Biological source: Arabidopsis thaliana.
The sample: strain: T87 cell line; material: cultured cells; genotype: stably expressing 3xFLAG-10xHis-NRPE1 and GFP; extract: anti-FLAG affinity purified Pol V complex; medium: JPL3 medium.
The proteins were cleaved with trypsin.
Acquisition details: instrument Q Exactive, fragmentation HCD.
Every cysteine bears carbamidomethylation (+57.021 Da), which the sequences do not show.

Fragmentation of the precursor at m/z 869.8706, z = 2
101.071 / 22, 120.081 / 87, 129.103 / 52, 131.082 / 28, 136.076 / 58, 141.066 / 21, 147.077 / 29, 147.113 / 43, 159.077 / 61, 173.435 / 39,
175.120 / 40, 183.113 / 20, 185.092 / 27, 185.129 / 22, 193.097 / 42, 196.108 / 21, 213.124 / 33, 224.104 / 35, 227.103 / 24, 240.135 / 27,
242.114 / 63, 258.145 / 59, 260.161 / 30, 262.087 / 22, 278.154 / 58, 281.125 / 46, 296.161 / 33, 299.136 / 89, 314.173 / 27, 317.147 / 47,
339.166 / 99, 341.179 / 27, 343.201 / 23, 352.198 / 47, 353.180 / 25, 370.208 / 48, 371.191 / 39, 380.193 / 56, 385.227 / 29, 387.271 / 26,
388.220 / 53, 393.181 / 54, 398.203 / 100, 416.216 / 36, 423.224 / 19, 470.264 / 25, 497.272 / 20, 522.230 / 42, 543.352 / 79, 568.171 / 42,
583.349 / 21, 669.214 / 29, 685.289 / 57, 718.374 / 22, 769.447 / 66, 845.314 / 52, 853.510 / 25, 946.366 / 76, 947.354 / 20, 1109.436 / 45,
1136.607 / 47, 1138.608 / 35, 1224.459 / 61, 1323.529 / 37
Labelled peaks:
147.113  y(1) +K
278.154  y(2) +M
393.181  y(3) +D
522.230  y(4) +E
685.289  y(5) +Y
845.314  y(6) +C
946.366  y(7) +T
1109.436  y(8) +Y
1224.459  y(9) +D
1323.529  y(10) +V
159.077  b(2) +GT
317.147  b(4) +TG
416.216  b(5) +V
129.103  y(1)-H2O
141.066  b(2)-H2O
242.114  b(3)-H2O
299.136  b(4)-H2O
398.203  b(5)-H2O
497.272  b(6)-H2O
131.082  a(2)
388.220  a(5)
240.135  int TGV-H2O
258.145  int TGV
314.173  int VVD
371.191  int GVVD
568.171  int CYED
136.076  immonium Y
Peptide: GTTGVVDYTCYEDMK
Match confidence: high
Mods: only the fixed ones | Elemental formula: C73H111N17O28S2 | Precursor mass error: +2.3 ppm | Bond coverage: 12 of 14 | Residues whose order the peaks leave open: G1-T2, T3-G4